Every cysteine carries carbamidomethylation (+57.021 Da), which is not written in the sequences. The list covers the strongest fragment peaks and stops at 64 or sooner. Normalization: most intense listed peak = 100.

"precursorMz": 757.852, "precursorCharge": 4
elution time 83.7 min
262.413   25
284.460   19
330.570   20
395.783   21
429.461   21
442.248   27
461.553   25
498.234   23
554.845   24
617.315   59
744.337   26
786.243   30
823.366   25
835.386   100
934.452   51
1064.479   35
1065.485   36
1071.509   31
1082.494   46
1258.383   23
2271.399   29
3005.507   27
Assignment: VLCHPSSVDSLSTSAATEDHVSMGGWAAR [90%]
Modifications: only the fixed ones
Calculated mass: 3027.3815 Da
Intensity explained: 60%
Backbone bonds with an ion: 8 of 28
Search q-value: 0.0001
Source protein: Histidine ammonia-lyase (HAL, A0A671U271)
Residues: 542-570
Residues the ladder does not order: V1-D9, L11-T13, S14-A15, A16-D19, S22-M23, G24-R29
Interpreted peaks: 835.386 is y8 | 617.315 is y6 | 934.452 is y9 | 1082.494 is b10 | 1065.485 is b10-H2O 13C | 1064.479 is b10-H2O | 1071.509 is y10 | 744.337 is y14++ | 823.366 is y16++ | 498.234 is b9++

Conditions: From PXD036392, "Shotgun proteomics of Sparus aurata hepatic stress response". organism=Sparus aurata. Conditions of this sample: material: liver; trial: net handling; time: 45 days. Protease for the digest: trypsin. Measured on Q Exactive.